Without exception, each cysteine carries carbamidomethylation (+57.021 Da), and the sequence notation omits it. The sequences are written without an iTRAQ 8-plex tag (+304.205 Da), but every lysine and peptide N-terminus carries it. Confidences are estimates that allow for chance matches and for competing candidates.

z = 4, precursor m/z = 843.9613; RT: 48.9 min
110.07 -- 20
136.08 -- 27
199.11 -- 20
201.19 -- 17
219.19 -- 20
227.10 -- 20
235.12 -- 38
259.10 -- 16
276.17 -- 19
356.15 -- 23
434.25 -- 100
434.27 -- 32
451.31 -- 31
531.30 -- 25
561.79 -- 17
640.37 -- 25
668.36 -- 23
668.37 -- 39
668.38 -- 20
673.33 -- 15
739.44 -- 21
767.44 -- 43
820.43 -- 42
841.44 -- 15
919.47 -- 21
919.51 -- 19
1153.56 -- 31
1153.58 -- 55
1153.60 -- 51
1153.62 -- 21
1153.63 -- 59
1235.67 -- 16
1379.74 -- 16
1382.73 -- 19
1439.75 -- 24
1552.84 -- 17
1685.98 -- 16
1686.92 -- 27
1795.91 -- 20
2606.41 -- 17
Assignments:
ion	m/z
H immonium	110.07
int PE-CO	199.11
int PE	227.10
int PH	235.12
y2	276.17
b1	434.25
b2	531.30
b7^2	561.79
a3	640.37
b3	668.37
a4	739.44
b4	767.44
y8	820.43
b12^2	841.44
y9	919.47
y11	1153.60
b8	1235.67
y13	1379.74
b9	1382.73
b10	1439.75
b11	1552.84
precursor^2	1686.92
b13	1795.91
y24	2606.41
Likeliest peptide: EPHVPEELFGLENVVLLPHVGSATVETR (almost certain)
Modified residues: only the fixed ones
Calculated monoisotopic mass: 3371.8032 Da
Precursor mass error: +3.8 ppm
Stretches of unproven order: P5-E7, P18-H19, G21-E26, T27-R28

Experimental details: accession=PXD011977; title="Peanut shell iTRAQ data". Origin (species): Arachis hypogaea. Recorded for this sample: run type: fraction series; material: shell; extract: high-pH reversed-phase peptide fraction; itraq channels: mixed treatment conditions. Proteolysis: trypsin. What were the spectra measured on? TripleTOF 5600.